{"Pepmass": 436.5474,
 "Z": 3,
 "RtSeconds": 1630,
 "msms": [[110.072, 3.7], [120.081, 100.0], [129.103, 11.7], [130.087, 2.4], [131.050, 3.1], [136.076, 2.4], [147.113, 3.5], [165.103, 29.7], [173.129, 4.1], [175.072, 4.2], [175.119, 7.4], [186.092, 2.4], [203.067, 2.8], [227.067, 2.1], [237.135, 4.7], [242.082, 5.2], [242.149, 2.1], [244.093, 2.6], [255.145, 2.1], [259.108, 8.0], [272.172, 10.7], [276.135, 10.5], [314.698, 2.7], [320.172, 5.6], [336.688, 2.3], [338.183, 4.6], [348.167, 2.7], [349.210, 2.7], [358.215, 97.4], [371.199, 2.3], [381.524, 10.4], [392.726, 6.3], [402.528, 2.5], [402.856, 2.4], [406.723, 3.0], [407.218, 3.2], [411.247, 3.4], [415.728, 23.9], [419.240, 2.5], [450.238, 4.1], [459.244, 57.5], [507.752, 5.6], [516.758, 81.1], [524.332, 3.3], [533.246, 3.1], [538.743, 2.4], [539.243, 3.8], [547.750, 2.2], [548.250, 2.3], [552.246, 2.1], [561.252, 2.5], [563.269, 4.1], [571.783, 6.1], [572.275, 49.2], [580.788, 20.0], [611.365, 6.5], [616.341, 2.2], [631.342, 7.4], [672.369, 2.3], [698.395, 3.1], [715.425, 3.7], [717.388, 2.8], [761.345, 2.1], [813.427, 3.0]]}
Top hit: FQDSN[Deamidated]SSLRPR
Probability correct: 99%
Explained intensity: 77%
Cleavages seen: 8 of 10
Species: Homo sapiens
Residues the ladder does not order: S7-R9
Marked peaks: 120.081 [immonium F], 358.215 [y6++], 516.758 [y9++], 459.244 [y8++], 572.275 [y10-NH3++], 415.728 [y7++], 580.788 [y10++], 272.172 [y2], 276.135 [b2], 259.108 [b2-NH3], 175.119 [y1], 611.365 [y5-NH3], 571.783 [y10-H2O++], 507.752 [y9-H2O++], 175.072 [internal SS], 450.238 [y8-H2O++], 715.425 [y6], 411.247 [y3-NH3], 524.332 [y4-NH3], 407.218 [y7-NH3++], 698.395 [y6-NH3], 813.427 [y7-NH3], 406.723 [y7-H2O++], 203.067 [internal DS], 314.698 [y5++], 349.210 [y6-H2O++], 244.093 [internal QD], 255.145 [y2-NH3]

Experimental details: Sample from Homo sapiens. Precursors were fragmented using HCD.